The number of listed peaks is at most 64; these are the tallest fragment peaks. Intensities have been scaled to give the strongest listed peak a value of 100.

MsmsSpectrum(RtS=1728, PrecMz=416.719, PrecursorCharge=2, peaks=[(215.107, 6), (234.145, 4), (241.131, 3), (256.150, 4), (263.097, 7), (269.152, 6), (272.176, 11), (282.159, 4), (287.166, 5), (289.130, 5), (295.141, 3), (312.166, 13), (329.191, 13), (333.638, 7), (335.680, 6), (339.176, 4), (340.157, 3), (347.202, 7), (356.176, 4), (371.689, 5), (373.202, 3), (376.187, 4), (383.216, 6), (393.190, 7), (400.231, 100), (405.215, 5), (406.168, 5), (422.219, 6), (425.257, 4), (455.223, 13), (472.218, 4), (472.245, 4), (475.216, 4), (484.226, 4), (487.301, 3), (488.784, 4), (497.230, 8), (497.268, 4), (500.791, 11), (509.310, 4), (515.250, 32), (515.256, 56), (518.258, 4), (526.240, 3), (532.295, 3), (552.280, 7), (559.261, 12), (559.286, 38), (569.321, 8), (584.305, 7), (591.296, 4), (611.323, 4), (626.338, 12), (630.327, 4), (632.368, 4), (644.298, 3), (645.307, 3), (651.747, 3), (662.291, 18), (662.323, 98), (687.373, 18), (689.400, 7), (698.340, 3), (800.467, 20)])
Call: GLFDAGPR
Estimated confidence: very strong, 99%
PTMs: none | Chemical formula: C37H57N11O11 | Theoretical neutral mass: 831.4239 Da | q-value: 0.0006 | Source protein: ABC transporter permease protein (CCNA_02403, A0A0H3CC01) | Protein positions: 28-35 | Order taken from the database: G1-L2, P7-R8
Peak annotations: 272.176: y2, 329.191: y3, 400.231: y4, 515.256: y5, 662.323: y6, 312.166: y3-17, 645.307: y6-17, 376.187: int(LFD)

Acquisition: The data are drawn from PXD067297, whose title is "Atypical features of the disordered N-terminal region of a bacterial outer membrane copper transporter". The sample analysed here came from Caulobacter vibrioides NA1000. Periplasmic/OM extraction with Zwittergent, FASP digestion with trypsin or trypsin/Glu-C, nanoElute C18 column, timsTOF Pro PASEF, Mascot search. Sample conditions: strain: NA1000; medium: PYE. Enzyme: trypsin. Instrument for these spectra: timsTOF Pro.